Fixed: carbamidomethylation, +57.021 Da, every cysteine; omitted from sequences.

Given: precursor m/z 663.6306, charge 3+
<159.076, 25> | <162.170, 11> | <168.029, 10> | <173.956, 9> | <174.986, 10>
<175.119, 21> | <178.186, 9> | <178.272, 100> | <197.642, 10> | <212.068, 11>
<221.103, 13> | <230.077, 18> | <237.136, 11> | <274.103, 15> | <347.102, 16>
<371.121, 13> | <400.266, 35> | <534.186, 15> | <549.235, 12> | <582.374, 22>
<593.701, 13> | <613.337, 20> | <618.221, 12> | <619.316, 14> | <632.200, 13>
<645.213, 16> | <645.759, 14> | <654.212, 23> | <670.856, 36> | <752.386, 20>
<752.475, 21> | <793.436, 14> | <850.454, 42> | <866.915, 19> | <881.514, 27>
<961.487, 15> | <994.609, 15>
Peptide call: SADNYDCALEGIVT(ph)PKR
Certainty: firm
Modifications: phosphorylation on T14
Explained intensity: 57%
Backbone bonds with an ion: 6 of 16
Observed mass: 1987.870 Da
Residues the ladder does not order: S1-A2, N4-E10, I12-T14, P15-K16
Peaks accounted for: 159.076 [b2]; 175.119 [y1]; 230.077 [internal DN]; 274.103 [b3]; 347.102 [internal DCA]; 371.121 [b4-17]; 400.266 [y3]; 534.186 [b5-17]; 582.374 [y5-98]; 613.337 [y11-98^2+]; 670.856 [y12-98^2+]; 752.386 [y13-98^2+]; 752.475 [y7-98]; 793.436 [y6]; 850.454 [y7]; 866.915 [y15-98^2+]; 881.514 [y8-98]; 961.487 [y8-18]; 994.609 [y9-98]

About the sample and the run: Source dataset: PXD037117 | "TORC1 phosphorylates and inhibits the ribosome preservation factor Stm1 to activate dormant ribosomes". The study's record names Saccharomyces cerevisiae and Homo sapiens. Mass spectrometer used: Orbitrap Fusion Lumos.